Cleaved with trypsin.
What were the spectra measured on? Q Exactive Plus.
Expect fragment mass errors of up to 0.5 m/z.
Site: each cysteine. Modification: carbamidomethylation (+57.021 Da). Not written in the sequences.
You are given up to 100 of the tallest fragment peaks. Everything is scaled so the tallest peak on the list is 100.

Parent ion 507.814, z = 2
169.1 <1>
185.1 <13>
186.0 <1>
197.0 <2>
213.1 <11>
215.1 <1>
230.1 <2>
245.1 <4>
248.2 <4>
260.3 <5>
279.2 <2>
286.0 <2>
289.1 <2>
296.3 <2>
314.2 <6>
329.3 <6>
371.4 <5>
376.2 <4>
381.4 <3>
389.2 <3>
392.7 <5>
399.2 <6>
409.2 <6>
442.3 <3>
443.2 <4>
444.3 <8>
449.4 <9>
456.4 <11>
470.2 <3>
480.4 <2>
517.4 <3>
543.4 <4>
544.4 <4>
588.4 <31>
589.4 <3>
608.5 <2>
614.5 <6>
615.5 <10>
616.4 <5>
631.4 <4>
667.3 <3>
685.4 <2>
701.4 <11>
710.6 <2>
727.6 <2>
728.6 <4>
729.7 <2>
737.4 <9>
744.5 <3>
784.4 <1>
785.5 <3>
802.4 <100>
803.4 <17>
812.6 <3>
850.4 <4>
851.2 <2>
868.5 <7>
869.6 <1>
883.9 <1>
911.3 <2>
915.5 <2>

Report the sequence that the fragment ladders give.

The precursor appears at m/z 507.814 with charge 2+; its neutral mass is 1013.613 Da.

The y-ion series, read from the C-terminus, with a start of 19.018 (water plus a proton):
y2 260.3: +241.3 = a gap consistent with K/Q + L/I
y3 389.2: +128.9 = E
y4 517.4: +128.2 = K/Q
y5 588.4: +71.0 = A
y6 701.4: +113.0 = L/I
y7 802.4: +101.0 = T
How far from the last y ion to MH+? 212.2 = a gap consistent with D + P, or L/I + V

b series | from N-terminus | start H+ (1.007):
b2 213.1: +212.1 = a gap consistent with D + P, or L/I + V
b3 314.2: +101.1 = T
b ion 868.5: +554.3 = a stretch of undetermined residues
Gap from the last b ion to MH+ - H2O: 128.1 = K/Q

From b 868.5, y 260.3 and the neutral mass: 113.2 = L/I

Putting the steps together: {212.1}TLA(K/Q)EL(K/Q). This is not a full sequence. Mass does not tell L from I, so L stands for either.

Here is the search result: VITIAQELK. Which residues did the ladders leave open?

- VI: calculated 212.152, observed 212.1
Its calculated mass is 1013.612 Da, and the precursor gives 1013.613.

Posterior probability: 0.99
Assignments:
- 260.3: y2
- 389.2: y3
- 517.4: y4
- 588.4: y5
- 701.4: y6
- 802.4: y7
- 213.1: b2
- 314.2: b3
- 868.5: b8
- 784.4: y7-H2O
- 449.4: y8-H2O^2
- 296.3: b3-H2O
- 409.2: b4-H2O
- 737.4: b7-H2O
- 185.1: a2
- 589.4: y5 M+1
- 803.4: y7 M+1
- 869.6: b8 M+1